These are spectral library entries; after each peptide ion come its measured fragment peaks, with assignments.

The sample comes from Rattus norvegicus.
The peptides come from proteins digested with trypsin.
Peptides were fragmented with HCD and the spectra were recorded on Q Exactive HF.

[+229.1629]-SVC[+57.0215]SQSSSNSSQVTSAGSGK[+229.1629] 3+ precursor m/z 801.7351
x = 101.072; abundance = 8; id = immonium Q | x = 107.967; abundance = 3 | x = 171.077; abundance = 5 | x = 175.071; abundance = 3; id = internal SS | x = 201.123; abundance = 4; id = internal VT | x = 202.082; abundance = 7; id = internal SN | x = 216.098; abundance = 9; id = internal SQ | x = 230.170; abundance = 8; id = whole tag | x = 270.145; abundance = 3 | x = 271.104; abundance = 3; id = internal SSN-H2O
x = 285.119; abundance = 3; id = internal SQS-H2O | x = 289.114; abundance = 3; id = internal SSN | x = 303.129; abundance = 5; id = internal SQS | x = 358.135; abundance = 3 | x = 376.147; abundance = 4; id = internal SSSN | x = 376.276; abundance = 9; id = y1 | x = 416.269; abundance = 8; id = b2 | x = 430.712; abundance = 3 | x = 433.298; abundance = 38; id = y2 | x = 439.716; abundance = 5
x = 474.230; abundance = 6 | x = 517.740; abundance = 3 | x = 520.330; abundance = 28; id = y3 | x = 559.344; abundance = 5; id = y4-H2O | x = 574.763; abundance = 4 | x = 576.294; abundance = 11 | x = 577.352; abundance = 100; id = y4 | x = 609.275; abundance = 3 | x = 609.769; abundance = 3 | x = 618.282; abundance = 7
x = 627.286; abundance = 30 | x = 648.390; abundance = 38; id = y5 | x = 652.794; abundance = 3 | x = 653.291; abundance = 5 | x = 661.805; abundance = 6 | x = 663.336; abundance = 8; id = b4 | x = 708.309; abundance = 3 | x = 716.817; abundance = 5 | x = 717.309; abundance = 4 | x = 717.415; abundance = 3; id = y6-H2O
x = 725.831; abundance = 5 | x = 726.324; abundance = 6 | x = 735.423; abundance = 41; id = y6 | x = 738.398; abundance = 6 | x = 784.362; abundance = 15 | x = 791.391; abundance = 28; id = b5 | x = 818.462; abundance = 4; id = y7-H2O | x = 834.888; abundance = 3 | x = 836.469; abundance = 68; id = y7 | x = 878.424; abundance = 23; id = b6
x = 935.538; abundance = 18; id = y8 | x = 947.444; abundance = 4; id = b7-H2O | x = 965.456; abundance = 20; id = b7 | x = 1034.473; abundance = 3; id = b8-H2O | x = 1052.490; abundance = 15; id = b8 | x = 1063.588; abundance = 5; id = y9 | x = 1166.530; abundance = 16; id = b9 | x = 1168.522; abundance = 4 | x = 1253.567; abundance = 10; id = b10 | x = 1322.567; abundance = 3
x = 1323.582; abundance = 3; id = b11-NH3 | x = 1340.598; abundance = 9; id = b11 | x = 1468.665; abundance = 7; id = b12 | x = 1567.714; abundance = 3; id = b13
Posterior probability: 99%

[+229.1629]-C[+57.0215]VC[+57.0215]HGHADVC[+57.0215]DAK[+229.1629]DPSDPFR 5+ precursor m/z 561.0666
x = 110.072; abundance = 17; id = immonium H | x = 116.017; abundance = 6 | x = 133.043; abundance = 27; id = immonium C(cam) | x = 136.076; abundance = 6 | x = 175.119; abundance = 23; id = y1 | x = 185.092; abundance = 6; id = internal PS | x = 210.125; abundance = 7; id = y3²⁺ | x = 217.328; abundance = 14 | x = 227.103; abundance = 5 | x = 230.171; abundance = 38; id = whole tag
x = 248.181; abundance = 5 | x = 300.120; abundance = 6; id = internal DPS | x = 359.681; abundance = 12; id = y6²⁺ | x = 376.276; abundance = 23 | x = 389.506; abundance = 37; id = b8³⁺ | x = 390.167; abundance = 6 | x = 402.213; abundance = 6; id = y3-NH3 | x = 413.197; abundance = 11 | x = 419.241; abundance = 96; id = y3 | x = 447.313; abundance = 10
x = 473.292; abundance = 18; id = internal K[+229.1629]D | x = 476.726; abundance = 17 | x = 483.880; abundance = 6 | x = 489.270; abundance = 5; id = b2 | x = 490.724; abundance = 23; id = b6²⁺ | x = 491.218; abundance = 10 | x = 498.788; abundance = 10 | x = 505.318; abundance = 7 | x = 514.214; abundance = 10; id = b11³⁺ | x = 526.241; abundance = 11; id = b7²⁺
x = 529.299; abundance = 5 | x = 529.805; abundance = 9 | x = 534.275; abundance = 7 | x = 534.350; abundance = 11 | x = 544.332; abundance = 20; id = internal DAK[+229.1629] | x = 545.343; abundance = 6 | x = 551.818; abundance = 8 | x = 583.256; abundance = 5 | x = 583.756; abundance = 100; id = b8²⁺ | x = 595.822; abundance = 11; id = y8²⁺
x = 619.294; abundance = 14 | x = 621.299; abundance = 15; id = y5 | x = 631.348; abundance = 10; id = y9²⁺ | x = 633.289; abundance = 31; id = b9²⁺ | x = 649.303; abundance = 5; id = b3 | x = 656.980; abundance = 10; id = b13³⁺ | x = 659.357; abundance = 23; id = internal DAK[+229.1629]D | x = 663.397; abundance = 9 | x = 688.855; abundance = 17; id = y10²⁺ | x = 689.346; abundance = 13
x = 695.324; abundance = 25; id = b14³⁺ | x = 706.373; abundance = 7 | x = 718.353; abundance = 51; id = y6 | x = 768.873; abundance = 8; id = y11²⁺ | x = 770.817; abundance = 19; id = b11²⁺ | x = 786.355; abundance = 5; id = b4 | x = 793.407; abundance = 14 | x = 819.392; abundance = 11 | x = 833.380; abundance = 5; id = y7 | x = 843.389; abundance = 7; id = b5
x = 958.464; abundance = 6 | x = 963.527; abundance = 6 | x = 965.505; abundance = 8 | x = 1118.500; abundance = 5
Posterior probability: 99%

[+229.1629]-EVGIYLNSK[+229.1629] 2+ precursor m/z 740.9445
x = 101.071; abundance = 8 | x = 110.072; abundance = 32 | x = 120.081; abundance = 8 | x = 136.076; abundance = 11; id = immonium Y | x = 175.119; abundance = 26 | x = 230.171; abundance = 100; id = whole tag | x = 248.181; abundance = 15 | x = 315.260; abundance = 14 | x = 331.216; abundance = 11; id = a1 | x = 343.255; abundance = 58
x = 359.213; abundance = 36; id = b1 | x = 376.276; abundance = 50; id = y1 | x = 399.188; abundance = 7 | x = 446.245; abundance = 20 | x = 458.290; abundance = 15 | x = 463.309; abundance = 12; id = y2 | x = 471.312; abundance = 11 | x = 472.299; abundance = 10 | x = 473.332; abundance = 11 | x = 489.360; abundance = 11
x = 515.304; abundance = 14; id = b3 | x = 533.834; abundance = 7 | x = 539.382; abundance = 10 | x = 557.313; abundance = 9 | x = 577.352; abundance = 15; id = y3 | x = 584.396; abundance = 8 | x = 585.382; abundance = 9 | x = 628.388; abundance = 20; id = b4 | x = 647.342; abundance = 7 | x = 654.405; abundance = 47
x = 683.858; abundance = 10 | x = 684.456; abundance = 8 | x = 690.440; abundance = 10; id = y4 | x = 708.416; abundance = 9 | x = 712.432; abundance = 7 | x = 713.442; abundance = 22 | x = 718.734; abundance = 10 | x = 719.068; abundance = 100 | x = 719.401; abundance = 61 | x = 719.734; abundance = 22
x = 720.061; abundance = 10 | x = 731.912; abundance = 14 | x = 732.421; abundance = 24 | x = 735.756; abundance = 9 | x = 791.454; abundance = 13; id = b5 | x = 802.391; abundance = 19 | x = 853.502; abundance = 19; id = y5 | x = 858.564; abundance = 10 | x = 915.473; abundance = 11 | x = 929.602; abundance = 16
x = 999.034; abundance = 8 | x = 999.535; abundance = 16 | x = 1023.616; abundance = 15; id = y7 | x = 1033.060; abundance = 8 | x = 1033.578; abundance = 13 | x = 1035.540; abundance = 15 | x = 1043.534; abundance = 13 | x = 1046.517; abundance = 11 | x = 1122.679; abundance = 12; id = y8 | x = 1156.631; abundance = 12
x = 1251.664; abundance = 7 | x = 1306.688; abundance = 7 | x = 1322.720; abundance = 14 | x = 1323.715; abundance = 31
Posterior probability: 99%

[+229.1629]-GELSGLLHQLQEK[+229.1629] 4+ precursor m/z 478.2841
x = 101.071; abundance = 13; id = immonium Q | x = 102.056; abundance = 1; id = immonium E | x = 110.072; abundance = 4; id = immonium H | x = 117.103; abundance = 3 | x = 120.081; abundance = 6 | x = 136.077; abundance = 1 | x = 171.149; abundance = 6 | x = 175.119; abundance = 2 | x = 199.145; abundance = 6 | x = 217.323; abundance = 2
x = 217.360; abundance = 1 | x = 228.135; abundance = 23 | x = 230.171; abundance = 4; id = whole tag | x = 244.655; abundance = 3 | x = 249.648; abundance = 4 | x = 258.161; abundance = 2 | x = 258.653; abundance = 4 | x = 287.193; abundance = 1; id = b1 | x = 292.191; abundance = 3 | x = 301.198; abundance = 4
x = 306.189; abundance = 8 | x = 308.699; abundance = 1 | x = 315.196; abundance = 9 | x = 316.220; abundance = 1 | x = 327.206; abundance = 1 | x = 343.211; abundance = 1 | x = 344.214; abundance = 8 | x = 351.225; abundance = 1 | x = 364.729; abundance = 3; id = y4-H2O²⁺ | x = 376.276; abundance = 8; id = y1
x = 415.250; abundance = 5 | x = 416.236; abundance = 6; id = b2 | x = 472.276; abundance = 1 | x = 488.303; abundance = 2 | x = 498.288; abundance = 8 | x = 505.321; abundance = 4; id = y2 | x = 506.308; abundance = 1 | x = 515.302; abundance = 1 | x = 516.299; abundance = 44 | x = 529.320; abundance = 4; id = b3
x = 546.290; abundance = 1 | x = 582.833; abundance = 1; id = b9²⁺ | x = 585.357; abundance = 2 | x = 601.389; abundance = 9 | x = 611.374; abundance = 4 | x = 616.355; abundance = 1; id = b4 | x = 628.384; abundance = 3 | x = 629.383; abundance = 100 | x = 633.380; abundance = 1; id = y3 | x = 642.370; abundance = 2
x = 673.376; abundance = 2; id = b5 | x = 700.457; abundance = 7 | x = 727.451; abundance = 3 | x = 728.452; abundance = 97; id = y4-H2O | x = 746.467; abundance = 2; id = y4 | x = 799.514; abundance = 1 | x = 827.521; abundance = 11
Posterior probability: 99%